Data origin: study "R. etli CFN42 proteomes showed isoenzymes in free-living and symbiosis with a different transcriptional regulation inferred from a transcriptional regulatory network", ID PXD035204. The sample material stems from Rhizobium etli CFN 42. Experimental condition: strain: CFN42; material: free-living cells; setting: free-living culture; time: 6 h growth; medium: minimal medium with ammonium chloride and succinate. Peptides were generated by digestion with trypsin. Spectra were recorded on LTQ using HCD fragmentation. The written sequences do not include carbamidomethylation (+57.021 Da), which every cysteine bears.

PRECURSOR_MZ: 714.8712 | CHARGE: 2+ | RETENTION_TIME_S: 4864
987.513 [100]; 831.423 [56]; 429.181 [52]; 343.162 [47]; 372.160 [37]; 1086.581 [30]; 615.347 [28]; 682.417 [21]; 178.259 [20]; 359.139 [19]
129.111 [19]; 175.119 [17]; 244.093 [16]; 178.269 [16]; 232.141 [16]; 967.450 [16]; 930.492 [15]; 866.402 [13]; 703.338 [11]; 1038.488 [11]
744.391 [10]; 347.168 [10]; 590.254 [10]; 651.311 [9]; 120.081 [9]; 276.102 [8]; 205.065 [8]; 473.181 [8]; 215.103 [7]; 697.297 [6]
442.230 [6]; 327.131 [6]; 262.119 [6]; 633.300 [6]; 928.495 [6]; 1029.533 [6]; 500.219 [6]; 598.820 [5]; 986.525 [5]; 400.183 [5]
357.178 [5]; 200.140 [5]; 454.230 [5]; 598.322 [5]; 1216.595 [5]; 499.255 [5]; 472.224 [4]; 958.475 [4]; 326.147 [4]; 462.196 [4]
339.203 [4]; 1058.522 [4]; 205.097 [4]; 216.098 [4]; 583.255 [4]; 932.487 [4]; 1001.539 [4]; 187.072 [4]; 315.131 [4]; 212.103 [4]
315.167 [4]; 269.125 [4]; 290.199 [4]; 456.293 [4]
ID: VDQVGVSEPTIQ(+0.98)R
Confidence: probable
PTMs: deamidation on Q12
Calculated mass: 1427.7256 Da
Mass error: +1.6 ppm
Intensity explained: 45%
Backbone bonds with an ion: 8 of 12
From protein: Multifunctional fusion protein (secD1, Q2KCI9)
Position in protein: 170-182
Species: Rhizobium etli
Order taken from the database: V1-D2, P9-Q12
Peak annotations:
ion	m/z
y9+	987.513
y7+	831.423
b3+	343.162
y10+	1086.581
y5+	615.347
y1+	175.119
int(DQ)	244.093
y8+	930.492
y6+	744.391
b2+	215.103
b4+	442.230
y11-H2O++	598.820
int(DQVG)	400.183
b6+	598.322
b5+	499.255
int(DQ-CO)	216.098
a3+	315.167